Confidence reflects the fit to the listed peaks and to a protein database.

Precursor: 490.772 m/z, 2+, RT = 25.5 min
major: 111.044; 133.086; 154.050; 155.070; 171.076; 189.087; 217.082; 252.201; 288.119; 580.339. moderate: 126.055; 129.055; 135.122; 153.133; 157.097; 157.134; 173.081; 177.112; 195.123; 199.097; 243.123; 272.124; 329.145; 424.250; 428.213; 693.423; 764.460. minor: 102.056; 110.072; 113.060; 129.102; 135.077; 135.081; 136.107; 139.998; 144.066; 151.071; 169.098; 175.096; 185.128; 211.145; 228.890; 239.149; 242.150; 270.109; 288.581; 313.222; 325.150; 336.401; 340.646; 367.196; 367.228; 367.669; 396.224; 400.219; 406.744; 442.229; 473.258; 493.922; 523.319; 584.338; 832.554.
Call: SEALGVGDVK(+6)
Estimated confidence: 99%
Alternative assignments: nothing close
Calculated monoisotopic mass: 979.5282 Da | Matched intensity: 61% | From protein: Testin (Tes, P47226) | Order not shown by the fragments: S1-E2
Labelled peaks: b2 = 217.082, a2 = 189.087, y6 = 580.339, y2 = 252.201, b3 = 288.119, y1-H2O = 135.122, y4 = 424.250, y7 = 693.423, y1 = 153.133, GVGD internal = 329.145, y8 = 764.460, AL-CO internal = 157.134, GV internal = 157.097, VGD internal = 272.124, y3 = 367.228, y1-NH3 = 136.107, Imm-E = 102.056, GV-CO internal = 129.102, y5 = 523.319, ALG internal = 242.150, b3-H2O = 270.109, AL internal = 185.128

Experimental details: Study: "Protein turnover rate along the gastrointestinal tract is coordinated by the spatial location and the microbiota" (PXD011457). The biological source of the sample is Mus musculus. Proteolytic enzyme: trypsin. Fragmentation method: HCD.